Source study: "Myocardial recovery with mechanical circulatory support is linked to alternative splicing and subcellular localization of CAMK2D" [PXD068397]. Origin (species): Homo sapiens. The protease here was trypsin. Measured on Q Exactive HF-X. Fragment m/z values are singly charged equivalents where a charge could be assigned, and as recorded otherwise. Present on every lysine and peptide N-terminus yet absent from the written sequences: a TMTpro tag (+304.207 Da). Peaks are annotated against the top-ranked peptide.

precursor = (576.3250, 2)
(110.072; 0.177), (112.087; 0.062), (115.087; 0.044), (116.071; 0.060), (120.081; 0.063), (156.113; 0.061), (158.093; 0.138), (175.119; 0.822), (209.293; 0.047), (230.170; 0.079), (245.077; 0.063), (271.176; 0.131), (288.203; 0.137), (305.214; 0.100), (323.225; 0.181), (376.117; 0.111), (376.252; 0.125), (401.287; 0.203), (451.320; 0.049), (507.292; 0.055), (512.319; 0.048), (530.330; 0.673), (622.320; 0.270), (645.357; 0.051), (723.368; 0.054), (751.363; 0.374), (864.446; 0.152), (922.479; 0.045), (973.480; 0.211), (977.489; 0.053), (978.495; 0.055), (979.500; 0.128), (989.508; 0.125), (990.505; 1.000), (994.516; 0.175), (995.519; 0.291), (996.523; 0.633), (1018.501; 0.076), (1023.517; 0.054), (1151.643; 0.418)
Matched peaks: {"immonium R-17": 112.087, "y1-17": 158.093, "y1": 175.119, "int. DE": 245.077, "y2-17": 271.176, "y2": 288.203, "whole tag": 305.214, "int. MDE": 376.117, "b1": 376.252, "y3": 401.287, "b2": 507.292, "y4-18": 512.319, "y4": 530.330, "b3": 622.320, "y5": 645.357, "a4": 723.368, "b4": 751.363, "b5": 864.446, "precursor": 1151.643}
Match: AMDELLR, probability 0.99
Modifications: only the fixed ones
Elemental formula: C43[13C]7H87N11[15N]2O15S
Calculated monoisotopic mass: 1150.6341 Da
Precursor mass error: +1.2 ppm
Share of listed intensity explained: 53%
Neutral mass: 1150.635 Da